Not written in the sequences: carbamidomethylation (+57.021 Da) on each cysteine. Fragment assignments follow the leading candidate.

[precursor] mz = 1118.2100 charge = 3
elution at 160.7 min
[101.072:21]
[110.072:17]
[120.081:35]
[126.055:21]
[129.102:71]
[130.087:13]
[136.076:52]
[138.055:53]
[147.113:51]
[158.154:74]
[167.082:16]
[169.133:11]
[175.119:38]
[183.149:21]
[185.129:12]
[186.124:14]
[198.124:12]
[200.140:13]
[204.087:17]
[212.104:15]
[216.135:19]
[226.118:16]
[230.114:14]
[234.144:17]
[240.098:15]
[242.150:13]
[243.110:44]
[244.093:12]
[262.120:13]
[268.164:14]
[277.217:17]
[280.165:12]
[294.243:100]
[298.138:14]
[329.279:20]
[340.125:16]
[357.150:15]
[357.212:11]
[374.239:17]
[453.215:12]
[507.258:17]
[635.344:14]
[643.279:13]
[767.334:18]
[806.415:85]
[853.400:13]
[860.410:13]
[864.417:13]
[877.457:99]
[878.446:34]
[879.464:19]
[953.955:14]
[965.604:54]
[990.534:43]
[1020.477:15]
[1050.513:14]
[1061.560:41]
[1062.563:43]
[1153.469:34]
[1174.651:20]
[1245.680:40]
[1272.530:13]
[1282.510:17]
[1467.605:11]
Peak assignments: Imm-Q = 101.07, Imm-F = 120.08, y1-H2O = 129.10, y1-NH3 = 130.09, Imm-Y = 136.08, y1 = 147.11, internal-GAI = 242.15, internal-AGN = 243.11, internal-NQN = 357.15, y3-NH3 = 357.21, y3 = 374.24, y5 = 635.34, b7 = 767.33, y7 = 806.42, y8-NH3 = 860.41, y8 = 877.46, y9 = 990.53, y10 = 1061.56, y10 isotope = 1062.56, b10 = 1153.47, y11 = 1174.65, y12 = 1245.68, b11 = 1282.51, b14 = 1467.61
Possible peptides:
1. YRTSGSDEEQEGAGAINQNVALAIAGNNFNLK selected as M+1 55%
2. YRTSGSDEEQEGAGAIN[Deamidated]QNVALAIAGNNFNLK 15%
3. YRTSGSDEEQEGAGAINQN[Deamidated]VALAIAGNNFNLK 10%
4. YRTSGSDEEQEGAGAINQ[Deamidated]NVALAIAGNNFNLK 10%
Protein match: Dedicator of cytokinesis protein 8 (DOCK8, Q8NF50)
Residues: 1240-1271
Neutral mass: 3351.608 Da (M+1 peak)

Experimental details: Organism of origin: Homo sapiens. The sample: material: peripheral blood mononuclear cells; treatment: inflammatory stimulation; extract: nuclear proteins; method: Q Exactive LC-MS/MS. Enzymatic digestion was performed using trypsin. Fragmentation technique: HCD.